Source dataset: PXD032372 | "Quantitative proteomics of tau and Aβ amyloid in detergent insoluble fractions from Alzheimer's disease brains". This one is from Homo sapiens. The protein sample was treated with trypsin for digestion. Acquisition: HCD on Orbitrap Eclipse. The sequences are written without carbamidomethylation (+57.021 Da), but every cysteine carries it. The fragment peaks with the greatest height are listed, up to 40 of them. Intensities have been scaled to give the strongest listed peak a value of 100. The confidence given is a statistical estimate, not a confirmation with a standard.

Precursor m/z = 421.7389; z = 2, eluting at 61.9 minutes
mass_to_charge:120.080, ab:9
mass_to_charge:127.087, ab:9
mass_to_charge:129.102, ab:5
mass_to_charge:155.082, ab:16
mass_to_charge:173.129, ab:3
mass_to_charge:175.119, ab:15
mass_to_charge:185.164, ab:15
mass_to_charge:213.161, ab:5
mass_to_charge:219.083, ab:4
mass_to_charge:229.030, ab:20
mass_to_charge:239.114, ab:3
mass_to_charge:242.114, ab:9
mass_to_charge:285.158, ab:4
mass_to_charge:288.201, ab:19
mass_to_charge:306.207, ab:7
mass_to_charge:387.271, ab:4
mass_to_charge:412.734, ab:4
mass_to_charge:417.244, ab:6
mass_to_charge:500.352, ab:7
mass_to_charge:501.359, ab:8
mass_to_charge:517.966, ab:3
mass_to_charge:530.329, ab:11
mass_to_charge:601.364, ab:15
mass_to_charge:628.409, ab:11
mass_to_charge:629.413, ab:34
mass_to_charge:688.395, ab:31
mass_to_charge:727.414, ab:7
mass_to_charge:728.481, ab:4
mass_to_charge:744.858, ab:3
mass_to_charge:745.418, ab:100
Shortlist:
* PGSALELR, probability 99%
Modifications: none
Molecular formula: C36H63N11O12
Calculated monoisotopic mass: 841.4658 Da
Mass error: -3.0 ppm
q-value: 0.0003
Protein: Liprin-alpha-3 (PPFIA3, O75145)
Specificity: one end was not made by the enzyme
Order taken from the database: none
What each peak is: 127.087 -> a2 | 155.082 -> b2 | 175.119 -> y1 | 242.114 -> b3 | 288.201 -> y2 | 412.734 -> prec-H2O++ | 417.244 -> y3 | 530.329 -> y4 | 601.364 -> y5 | 688.395 -> y6 | 727.414 -> y7-H2O | 745.418 -> y7